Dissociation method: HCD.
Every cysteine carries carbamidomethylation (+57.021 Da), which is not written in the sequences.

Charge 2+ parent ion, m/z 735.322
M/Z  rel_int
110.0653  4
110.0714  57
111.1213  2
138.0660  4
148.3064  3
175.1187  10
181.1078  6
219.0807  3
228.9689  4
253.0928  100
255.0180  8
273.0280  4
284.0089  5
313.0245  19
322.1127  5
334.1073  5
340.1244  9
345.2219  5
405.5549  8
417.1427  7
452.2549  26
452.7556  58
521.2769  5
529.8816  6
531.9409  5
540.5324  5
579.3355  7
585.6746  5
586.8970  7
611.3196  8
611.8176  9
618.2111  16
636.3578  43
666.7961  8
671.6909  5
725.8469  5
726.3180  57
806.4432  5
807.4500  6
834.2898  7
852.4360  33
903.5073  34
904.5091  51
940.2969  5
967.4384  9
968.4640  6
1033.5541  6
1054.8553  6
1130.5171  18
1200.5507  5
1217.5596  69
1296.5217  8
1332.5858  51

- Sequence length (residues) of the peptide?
  Its length is 13 residues.

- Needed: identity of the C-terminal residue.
  R, arginine.

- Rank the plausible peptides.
  HDSYDSEGPHGLR
Match confidence: 99%

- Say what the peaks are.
  b2 253.0928; y11 1217.5596; Imm-H 110.0714; prec-H2O^2 726.3180; y12 1332.5858; y6 636.3578; y8 852.4360; y10 1130.5171; b5 618.2111; y1 175.1187; b3 340.1244; y12^2 666.7961; b7 834.2898; y5 579.3355; y3 345.2219; b3-H2O 322.1127; y11-NH3 1200.5507

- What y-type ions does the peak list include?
  y1, y3, y5, y6, y8, y10, y11 and y12.

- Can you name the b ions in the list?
  b2, b3, b5 and b7.